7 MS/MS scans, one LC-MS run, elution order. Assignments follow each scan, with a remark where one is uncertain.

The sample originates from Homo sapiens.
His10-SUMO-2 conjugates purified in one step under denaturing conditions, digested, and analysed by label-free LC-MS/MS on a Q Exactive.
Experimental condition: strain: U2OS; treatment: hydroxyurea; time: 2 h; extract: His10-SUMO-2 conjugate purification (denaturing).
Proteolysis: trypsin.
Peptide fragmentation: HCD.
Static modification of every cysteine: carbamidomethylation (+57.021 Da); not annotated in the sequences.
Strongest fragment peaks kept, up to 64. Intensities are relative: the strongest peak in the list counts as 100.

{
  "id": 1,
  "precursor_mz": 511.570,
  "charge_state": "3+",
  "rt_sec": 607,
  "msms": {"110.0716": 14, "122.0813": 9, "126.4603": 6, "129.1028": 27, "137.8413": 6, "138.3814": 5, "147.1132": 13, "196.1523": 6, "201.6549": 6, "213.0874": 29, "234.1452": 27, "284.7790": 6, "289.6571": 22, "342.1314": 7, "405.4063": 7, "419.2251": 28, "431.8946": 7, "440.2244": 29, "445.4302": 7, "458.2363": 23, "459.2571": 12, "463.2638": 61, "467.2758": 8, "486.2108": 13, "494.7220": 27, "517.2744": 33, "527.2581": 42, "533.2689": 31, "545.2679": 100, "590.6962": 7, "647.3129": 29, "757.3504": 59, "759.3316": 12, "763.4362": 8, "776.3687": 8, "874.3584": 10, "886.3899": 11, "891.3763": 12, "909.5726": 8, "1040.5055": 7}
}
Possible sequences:
1. RDVSSPDENNGQSK | 99%
Interpreted peaks: 147.1132 = y1+ | 234.1452 = y2+ | 419.2251 = y4+ | 533.2689 = y5+ | 647.3129 = y6+ | 891.3763 = y8+ | 494.7220 = y9++ | 458.2363 = b4+ | 545.2679 = b5+ | 757.3504 = b7+ | 886.3899 = b8+ | 129.1028 = y1-H2O+ | 759.3316 = y7-NH3+ | 874.3584 = y8-NH3+ | 486.2108 = y9-NH3++ | 440.2244 = b4-H2O+ | 527.2581 = b5-H2O+ | 517.2744 = a5+ | 213.0874 = int PD | 342.1314 = int PDE

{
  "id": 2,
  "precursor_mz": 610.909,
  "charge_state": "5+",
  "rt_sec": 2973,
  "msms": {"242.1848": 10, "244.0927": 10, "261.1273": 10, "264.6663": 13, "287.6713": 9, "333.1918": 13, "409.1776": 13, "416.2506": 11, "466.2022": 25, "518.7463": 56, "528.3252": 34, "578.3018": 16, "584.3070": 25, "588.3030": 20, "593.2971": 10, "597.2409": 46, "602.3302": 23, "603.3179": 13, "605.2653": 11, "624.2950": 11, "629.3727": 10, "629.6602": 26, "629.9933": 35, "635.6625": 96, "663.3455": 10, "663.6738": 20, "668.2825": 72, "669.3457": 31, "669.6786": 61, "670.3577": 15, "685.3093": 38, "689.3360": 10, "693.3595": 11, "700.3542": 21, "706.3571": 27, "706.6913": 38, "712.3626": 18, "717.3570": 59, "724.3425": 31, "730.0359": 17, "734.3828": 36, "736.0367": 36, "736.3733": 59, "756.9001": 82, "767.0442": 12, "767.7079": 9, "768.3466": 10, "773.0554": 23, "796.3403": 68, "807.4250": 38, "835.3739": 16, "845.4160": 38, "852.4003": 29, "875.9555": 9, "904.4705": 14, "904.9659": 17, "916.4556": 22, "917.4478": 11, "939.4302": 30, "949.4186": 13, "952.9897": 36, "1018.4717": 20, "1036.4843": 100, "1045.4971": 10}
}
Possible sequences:
1. KLSSWDQAETPGHTPSLRWDETPGRAK | 99%
Interpreted peaks: 528.3252 = y5+ | 264.6663 = y5++ | 629.3727 = y6+ | 756.9001 = y13++ | 807.4250 = y14++ | 875.9555 = y15++ | 584.3070 = y15+++ | 904.4705 = y16++ | 603.3179 = y16+++ | 952.9897 = y17++ | 635.6625 = y17+++ | 669.3457 = y18+++ | 712.3626 = y19+++ | 736.0367 = y20+++ | 242.1848 = b2+ | 416.2506 = b4+ | 602.3302 = b5+ | 717.3570 = b6+ | 845.4160 = b7+ | 916.4556 = b8+ | 1045.4971 = b9+ | 669.6786 = y18+++ iso1 | 736.3733 = y20+++ iso1 | 904.9659 = y16++ iso1

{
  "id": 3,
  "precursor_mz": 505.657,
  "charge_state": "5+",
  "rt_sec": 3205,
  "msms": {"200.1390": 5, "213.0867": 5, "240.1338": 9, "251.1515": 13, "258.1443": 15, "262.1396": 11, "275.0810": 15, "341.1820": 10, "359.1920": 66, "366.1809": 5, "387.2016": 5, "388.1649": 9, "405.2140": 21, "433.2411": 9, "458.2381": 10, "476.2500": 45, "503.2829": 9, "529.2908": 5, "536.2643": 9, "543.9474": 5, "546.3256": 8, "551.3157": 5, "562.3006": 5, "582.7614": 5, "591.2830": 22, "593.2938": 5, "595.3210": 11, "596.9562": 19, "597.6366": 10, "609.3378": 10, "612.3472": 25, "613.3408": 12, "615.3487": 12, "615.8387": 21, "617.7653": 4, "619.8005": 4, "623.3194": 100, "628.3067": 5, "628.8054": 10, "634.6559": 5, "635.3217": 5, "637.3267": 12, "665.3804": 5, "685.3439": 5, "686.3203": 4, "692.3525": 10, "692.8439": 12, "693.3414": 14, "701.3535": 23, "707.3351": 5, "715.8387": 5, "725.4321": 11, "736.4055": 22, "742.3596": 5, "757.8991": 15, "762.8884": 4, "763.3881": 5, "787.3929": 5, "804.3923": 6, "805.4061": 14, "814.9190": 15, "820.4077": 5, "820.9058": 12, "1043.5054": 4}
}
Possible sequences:
1. KEFAFLCNLQQHQRDLHPDK | 99%
Interpreted peaks: 262.1396 = y2+ | 359.1920 = y3+ | 609.3378 = y5+ | 637.3267 = y10++ | 701.3535 = y11++ | 757.8991 = y12++ | 814.9190 = y13++ | 596.9562 = y14+++ | 634.6559 = y15+++ | 258.1443 = b2+ | 405.2140 = b3+ | 476.2500 = b4+ | 623.3194 = b5+ | 736.4055 = b6+ | 341.1820 = y3-H2O+ | 707.3351 = y6-NH3+ | 628.8054 = y10-NH3++ | 692.3525 = y11-H2O++ | 692.8439 = y11-NH3++ | 240.1338 = b2-H2O+ | 387.2016 = b3-H2O+ | 458.2381 = b4-H2O+ | 595.3210 = a5+ | 213.0867 = int PD | 251.1515 = int LH | 275.0810 = int CN | 366.1809 = int FAF | 388.1649 = int LCN | 693.3414 = y11-NH3++ iso1

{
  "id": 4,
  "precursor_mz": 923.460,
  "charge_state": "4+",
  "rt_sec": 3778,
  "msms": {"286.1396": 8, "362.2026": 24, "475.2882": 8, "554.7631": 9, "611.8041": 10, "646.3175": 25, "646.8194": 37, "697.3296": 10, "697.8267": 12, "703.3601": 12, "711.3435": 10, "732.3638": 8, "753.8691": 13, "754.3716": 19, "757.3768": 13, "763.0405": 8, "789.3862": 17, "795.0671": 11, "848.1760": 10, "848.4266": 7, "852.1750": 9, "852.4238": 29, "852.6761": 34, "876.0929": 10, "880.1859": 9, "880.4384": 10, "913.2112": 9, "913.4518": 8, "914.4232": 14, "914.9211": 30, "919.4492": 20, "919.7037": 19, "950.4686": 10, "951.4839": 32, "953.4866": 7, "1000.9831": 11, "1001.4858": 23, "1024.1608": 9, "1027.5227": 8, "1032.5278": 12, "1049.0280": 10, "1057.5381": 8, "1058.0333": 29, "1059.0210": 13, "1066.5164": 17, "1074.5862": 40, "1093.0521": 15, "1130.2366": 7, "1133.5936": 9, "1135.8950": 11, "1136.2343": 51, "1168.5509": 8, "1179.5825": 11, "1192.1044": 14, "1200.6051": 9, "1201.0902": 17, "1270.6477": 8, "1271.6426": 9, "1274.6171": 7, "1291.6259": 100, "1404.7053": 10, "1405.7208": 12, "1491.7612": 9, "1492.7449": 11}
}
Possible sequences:
1. (+43.01)-LEPTQGHRTSENLALTGVDHSLPQDGSNAFISQK | 90%
Interpreted peaks: 362.2026 = y3+ | 475.2882 = y4+ | 951.4839 = y9+ | 1066.5164 = y10+ | 1291.6259 = y12+ | 646.3175 = y12++ | 1404.7053 = y13+ | 1491.7612 = y14+ | 950.4686 = y18++ | 1000.9831 = y19++ | 1057.5381 = y20++ | 1093.0521 = y21++ | 1135.8950 = y32+++ | 852.1750 = y32++++ | 286.1396 = b2+ | 697.3296 = b12++ | 753.8691 = b13++ | 789.3862 = b14++ | 763.0405 = b21+++ | 1200.6051 = b22++ | 1274.6171 = y12-NH3+ | 913.4518 = y17-NH3++ | 1049.0280 = y20-NH3++ | 646.8194 = y12++ iso1 | 697.8267 = b12++ iso1 | 754.3716 = b13++ iso1 | 852.4238 = y32++++ iso1 | 852.6761 = y32++++ iso2 | 1001.4858 = y19++ iso1 | 1405.7208 = y13+ iso1

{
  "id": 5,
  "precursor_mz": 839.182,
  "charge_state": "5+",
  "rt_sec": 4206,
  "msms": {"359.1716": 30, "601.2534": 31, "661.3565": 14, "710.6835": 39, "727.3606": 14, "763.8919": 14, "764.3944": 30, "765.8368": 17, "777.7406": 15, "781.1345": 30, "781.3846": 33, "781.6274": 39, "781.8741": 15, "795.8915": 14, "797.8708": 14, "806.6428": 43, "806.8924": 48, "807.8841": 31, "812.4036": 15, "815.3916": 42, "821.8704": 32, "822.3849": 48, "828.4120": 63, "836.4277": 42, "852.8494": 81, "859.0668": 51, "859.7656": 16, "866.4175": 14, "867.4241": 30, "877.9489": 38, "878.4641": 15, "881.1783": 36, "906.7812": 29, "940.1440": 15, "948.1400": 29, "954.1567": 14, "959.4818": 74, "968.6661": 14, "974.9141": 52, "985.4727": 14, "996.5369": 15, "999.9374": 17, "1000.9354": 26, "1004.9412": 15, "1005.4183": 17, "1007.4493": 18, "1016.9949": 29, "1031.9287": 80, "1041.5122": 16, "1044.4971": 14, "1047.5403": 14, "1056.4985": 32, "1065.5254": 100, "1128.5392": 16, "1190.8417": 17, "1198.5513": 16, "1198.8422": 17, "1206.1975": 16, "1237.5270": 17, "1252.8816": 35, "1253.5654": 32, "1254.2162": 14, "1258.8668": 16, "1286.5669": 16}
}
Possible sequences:
1. MAQM(+15.99)RHFFHEDEEPFNPDYVEVDRILDESHSIDK | 55%
2. M(+15.99)AQMRHFFHEDEEPFNPDYVEVDRILDESHSIDK | 30%
Interpreted peaks (top candidate): 815.3916 = y7+ | 763.8919 = y13++ | 828.4120 = y14++ | 877.9489 = y15++ | 959.4818 = y16++ | 1016.9949 = y17++ | 1065.5254 = y18++ | 710.6835 = y18+++ | 852.8494 = b13++ | 601.2534 = b14+++ | 974.9141 = b15++ | 1031.9287 = b16++ | 359.1716 = int PFN

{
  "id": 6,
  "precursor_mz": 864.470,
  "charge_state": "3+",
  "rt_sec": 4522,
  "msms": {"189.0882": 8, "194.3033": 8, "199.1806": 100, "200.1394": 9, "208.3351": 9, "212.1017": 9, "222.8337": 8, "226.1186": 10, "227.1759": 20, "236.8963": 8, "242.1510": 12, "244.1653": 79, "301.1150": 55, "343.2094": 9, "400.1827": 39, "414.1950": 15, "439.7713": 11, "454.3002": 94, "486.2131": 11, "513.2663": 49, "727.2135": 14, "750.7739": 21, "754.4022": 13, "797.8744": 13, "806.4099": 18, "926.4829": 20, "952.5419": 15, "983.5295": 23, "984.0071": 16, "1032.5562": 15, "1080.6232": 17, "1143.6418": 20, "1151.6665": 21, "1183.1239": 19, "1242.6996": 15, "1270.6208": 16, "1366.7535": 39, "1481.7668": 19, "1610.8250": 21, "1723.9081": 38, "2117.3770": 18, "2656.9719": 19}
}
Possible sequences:
1. LIDGQVIQLEDGSAAYVQHVPIPK at M+1 | 90%
Interpreted peaks: 244.1653 = y2+ | 454.3002 = y4+ | 1080.6232 = y9+ | 1151.6665 = y10+ | 1366.7535 = y13+ | 1481.7668 = y14+ | 1610.8250 = y15+ | 1723.9081 = y16+ | 926.4829 = y17++ | 1032.5562 = y19++ | 227.1759 = b2+ | 199.1806 = a2+ | 242.1510 = int IQ | 301.1150 = int DGQ | 400.1827 = int DGQV

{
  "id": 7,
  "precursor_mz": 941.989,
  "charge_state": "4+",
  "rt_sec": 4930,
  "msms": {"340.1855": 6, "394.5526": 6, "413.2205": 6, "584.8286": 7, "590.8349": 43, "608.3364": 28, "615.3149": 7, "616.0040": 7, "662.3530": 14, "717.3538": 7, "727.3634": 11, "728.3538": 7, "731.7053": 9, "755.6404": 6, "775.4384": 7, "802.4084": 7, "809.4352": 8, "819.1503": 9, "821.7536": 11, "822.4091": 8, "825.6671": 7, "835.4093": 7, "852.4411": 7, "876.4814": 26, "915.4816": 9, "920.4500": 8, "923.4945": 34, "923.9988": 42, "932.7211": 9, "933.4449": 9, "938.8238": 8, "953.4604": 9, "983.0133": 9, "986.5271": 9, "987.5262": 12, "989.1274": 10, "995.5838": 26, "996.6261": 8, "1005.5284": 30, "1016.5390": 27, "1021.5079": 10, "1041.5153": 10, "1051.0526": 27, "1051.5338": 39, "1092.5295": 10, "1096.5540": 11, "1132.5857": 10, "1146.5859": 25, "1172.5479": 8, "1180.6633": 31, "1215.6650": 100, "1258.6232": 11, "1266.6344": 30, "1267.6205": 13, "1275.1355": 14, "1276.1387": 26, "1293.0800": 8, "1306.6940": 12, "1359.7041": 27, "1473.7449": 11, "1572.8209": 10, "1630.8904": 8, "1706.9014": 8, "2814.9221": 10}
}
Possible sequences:
1. ALASHARAHLRQFGVTEWCVNGSPIETLSEWIK at M+1 | 90%
Interpreted peaks: 662.3530 = y5+ | 775.4384 = y6+ | 876.4814 = y7+ | 1005.5284 = y8+ | 1215.6650 = y10+ | 608.3364 = y10++ | 1359.7041 = y12+ | 1572.8209 = y14+ | 923.4945 = b17++ | 616.0040 = b17+++ | 1016.5390 = b18++ | 1096.5540 = b19++ | 802.4084 = b21+++ | 1275.1355 = b23++ | 987.5262 = y8-H2O+ | 1266.6344 = b23-NH3++ | 340.1855 = int PIE | 923.9988 = b17++ iso1